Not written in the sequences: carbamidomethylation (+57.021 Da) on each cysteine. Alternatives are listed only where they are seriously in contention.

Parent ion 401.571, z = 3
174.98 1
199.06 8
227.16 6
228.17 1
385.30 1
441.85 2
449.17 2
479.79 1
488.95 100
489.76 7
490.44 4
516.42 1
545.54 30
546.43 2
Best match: LLGELLKDSSK, 90%
Calculated monoisotopic mass: 1201.6918 Da
Share of listed intensity explained: 88%
Backbone bonds with an ion: 3 of 10
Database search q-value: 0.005
Protein match: Transaldolase (Taldo1, Q9EQS0)
Species: Rattus norvegicus
Peak identities: 199.06: a2, 227.16: b2, 441.85: b8++, 488.95: y9++, 545.54: y10++

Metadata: Sample species: Rattus norvegicus. Sample details: strain: Brown Norway; material: retina; health: ocular hypertension; treatment: hypertonic saline episcleral vein injection; time: 3 weeks after ocular hypertension. For digestion, trypsin was used. Instrument: LTQ Orbitrap Velos. MS2 resolution: low (0.5 m/z tolerance).